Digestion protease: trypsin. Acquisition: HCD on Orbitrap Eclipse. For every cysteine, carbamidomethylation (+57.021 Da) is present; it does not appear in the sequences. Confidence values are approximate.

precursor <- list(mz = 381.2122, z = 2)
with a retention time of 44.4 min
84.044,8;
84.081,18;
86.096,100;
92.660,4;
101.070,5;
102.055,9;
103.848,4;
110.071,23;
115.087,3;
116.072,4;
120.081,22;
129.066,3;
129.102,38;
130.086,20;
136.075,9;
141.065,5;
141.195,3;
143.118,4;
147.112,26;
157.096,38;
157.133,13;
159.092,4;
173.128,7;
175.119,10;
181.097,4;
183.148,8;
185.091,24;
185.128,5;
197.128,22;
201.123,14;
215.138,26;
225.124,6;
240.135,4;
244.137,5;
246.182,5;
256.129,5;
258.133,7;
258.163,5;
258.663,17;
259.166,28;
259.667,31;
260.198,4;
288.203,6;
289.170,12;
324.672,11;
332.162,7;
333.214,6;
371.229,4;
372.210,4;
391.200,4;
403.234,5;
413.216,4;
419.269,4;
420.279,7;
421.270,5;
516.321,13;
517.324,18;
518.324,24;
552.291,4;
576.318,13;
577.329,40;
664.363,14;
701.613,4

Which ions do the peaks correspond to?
{"147.112": "y1 +K", "246.182": "y2 +V", "333.214": "y3 +S", "577.329": "y5 +PF", "289.170": "y5^2+", "664.363": "y6 +S", "185.091": "b2 +PS", "129.102": "y1-H2O", "130.086": "y1-NH3", "157.096": "a2", "372.210": "precursor-H2O^2+", "332.162": "int SPF", "84.081": "Imm-K-NH3", "120.081": "Imm-F"}

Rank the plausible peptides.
{"PSPFSVK": "98%"}

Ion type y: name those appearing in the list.
y1, y2, y3, y5 and y6.

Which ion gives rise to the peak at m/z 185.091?
The ion b2 accounts for m/z 185.091: the first 2 residues (PS), charge 1+.